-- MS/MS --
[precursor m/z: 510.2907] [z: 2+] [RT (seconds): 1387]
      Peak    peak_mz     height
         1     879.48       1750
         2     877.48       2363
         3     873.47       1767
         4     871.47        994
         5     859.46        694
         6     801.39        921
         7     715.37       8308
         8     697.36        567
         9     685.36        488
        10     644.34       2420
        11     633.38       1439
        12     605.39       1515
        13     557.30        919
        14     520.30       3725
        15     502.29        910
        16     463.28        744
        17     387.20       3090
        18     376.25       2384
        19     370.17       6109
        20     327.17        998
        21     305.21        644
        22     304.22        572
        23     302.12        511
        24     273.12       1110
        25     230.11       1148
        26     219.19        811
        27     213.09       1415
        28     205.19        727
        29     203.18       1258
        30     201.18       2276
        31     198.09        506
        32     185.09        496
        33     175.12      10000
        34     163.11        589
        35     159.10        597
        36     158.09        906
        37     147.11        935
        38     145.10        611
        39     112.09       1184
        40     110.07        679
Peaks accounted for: {"175.12": "y1", "387.20": "y3", "557.30": "y5", "644.34": "y6", "376.25": "b1", "463.28": "b2", "520.30": "b3", "633.38": "b4", "158.09": "y1-NH3", "273.12": "y2-NH3", "370.17": "y3-NH3", "502.29": "b3-H2O", "605.39": "a4", "185.09": "PD-CO internal", "213.09": "PD internal", "112.09": "Imm-R-NH3"}
Peptide: (itraq8)-ASGIPDR (prob. 0.95)
Chemical formula: C36[13C]7H74N13[15N]O14; Calculated mass: 1018.5714 Da; Error: -4.5 ppm; Share of listed intensity explained: 56%; Backbone bonds with an ion: 5 of 6; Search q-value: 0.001

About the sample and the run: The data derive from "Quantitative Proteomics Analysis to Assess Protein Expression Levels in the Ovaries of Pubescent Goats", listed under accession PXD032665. This one is from Capra hircus. The sample: strain: Anhui white goat; material: ovary; itraq mix: prepubertal and pubertal ovaries. Peptides were produced with trypsin as the protease. MS/MS acquired on Q Exactive HF.